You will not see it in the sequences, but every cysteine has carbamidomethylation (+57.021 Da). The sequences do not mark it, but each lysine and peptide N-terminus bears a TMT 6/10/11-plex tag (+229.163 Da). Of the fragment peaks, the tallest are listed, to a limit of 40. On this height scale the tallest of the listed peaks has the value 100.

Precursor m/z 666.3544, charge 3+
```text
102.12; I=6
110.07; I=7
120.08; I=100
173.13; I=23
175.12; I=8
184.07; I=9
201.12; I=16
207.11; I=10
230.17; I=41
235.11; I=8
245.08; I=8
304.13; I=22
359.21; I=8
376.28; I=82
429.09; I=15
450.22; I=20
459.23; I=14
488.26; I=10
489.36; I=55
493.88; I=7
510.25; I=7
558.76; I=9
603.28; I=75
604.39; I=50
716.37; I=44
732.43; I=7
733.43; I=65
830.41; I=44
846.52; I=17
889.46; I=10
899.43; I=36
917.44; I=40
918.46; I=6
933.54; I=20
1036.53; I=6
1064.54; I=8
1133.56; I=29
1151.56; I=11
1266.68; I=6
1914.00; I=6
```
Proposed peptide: EEDLNSFSIEDLK
Est. probability: 0.99
Also possible: none
Calculated monoisotopic mass: 1996.0406 Da
Precursor error: +0.4 ppm
Matched intensity: 78%
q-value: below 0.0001
Measured neutral mass: 1996.041 Da
Residues whose order the peaks leave open: none
Interpreted peaks:
```text
102.12; I=6 = none
110.07; I=7 = none
120.08; I=100 = immonium F
173.13; I=23 = SI-CO internal
175.12; I=8 = none
184.07; I=9 = none
201.12; I=16 = SI internal
207.11; I=10 = SF-CO internal
230.17; I=41 = whole tag
235.11; I=8 = SF internal
245.08; I=8 = ED internal
304.13; I=22 = none
359.21; I=8 = b(1)+
376.28; I=82 = y(1)+
429.09; I=15 = none
450.22; I=20 = none
459.23; I=14 = none
488.26; I=10 = b(2)+
489.36; I=55 = y(2)+
493.88; I=7 = none
510.25; I=7 = none
558.76; I=9 = none
603.28; I=75 = b(3)+
604.39; I=50 = y(3)+
716.37; I=44 = b(4)+
732.43; I=7 = none
733.43; I=65 = y(4)+
830.41; I=44 = b(5)+
846.52; I=17 = y(5)+
889.46; I=10 = none
899.43; I=36 = b(6)-H2O+
917.44; I=40 = b(6)+
918.46; I=6 = none
933.54; I=20 = y(6)+
1036.53; I=6 = none
1064.54; I=8 = none
1133.56; I=29 = none
1151.56; I=11 = none
1266.68; I=6 = none
1914.00; I=6 = none
```

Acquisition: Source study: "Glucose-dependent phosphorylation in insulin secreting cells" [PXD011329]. Species: Rattus norvegicus. Sample conditions: strain: INS-1E; material: cell lysate; medium: Krebs-Ringer bicarbonate HEPES buffer; multiplexed conditions: high glucose 16.7 mM and low glucose 2.5 mM at 5, 30 and 60 min. Proteolytic enzyme: trypsin. The mass spectrometer was LTQ Orbitrap Elite.